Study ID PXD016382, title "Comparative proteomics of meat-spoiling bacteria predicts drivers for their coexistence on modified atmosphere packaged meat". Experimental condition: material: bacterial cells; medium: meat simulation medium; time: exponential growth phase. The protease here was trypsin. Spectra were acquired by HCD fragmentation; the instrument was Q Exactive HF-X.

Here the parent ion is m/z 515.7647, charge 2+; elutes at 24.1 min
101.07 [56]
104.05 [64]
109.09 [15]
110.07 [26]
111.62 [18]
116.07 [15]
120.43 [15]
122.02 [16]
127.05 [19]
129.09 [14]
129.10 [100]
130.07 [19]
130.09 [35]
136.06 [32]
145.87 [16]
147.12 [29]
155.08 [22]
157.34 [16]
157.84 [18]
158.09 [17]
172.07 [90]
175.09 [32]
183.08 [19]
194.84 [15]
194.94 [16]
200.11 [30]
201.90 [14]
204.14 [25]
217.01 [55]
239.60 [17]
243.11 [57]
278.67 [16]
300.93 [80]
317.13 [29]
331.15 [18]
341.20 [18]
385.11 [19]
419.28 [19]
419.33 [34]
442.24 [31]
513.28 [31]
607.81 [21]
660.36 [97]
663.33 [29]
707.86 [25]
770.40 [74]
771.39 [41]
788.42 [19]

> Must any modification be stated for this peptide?
Nope.

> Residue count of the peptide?
It contains 10 residues.

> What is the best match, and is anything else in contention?
GNAQFATHGK (0.99)

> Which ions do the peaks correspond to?
129.10  y(1)-H2O
660.36  y(6)
172.07  b(2)
770.40  y(7)-H2O
243.11  b(3)
101.07  imm. Q
771.39  y(7)-NH3
130.09  y(1)-NH3
442.24  y(4)
513.28  y(5)
147.12  y(1)
110.07  imm. H
204.14  y(2)
788.42  y(7)
341.20  y(3)

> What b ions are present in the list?
b2 and b3.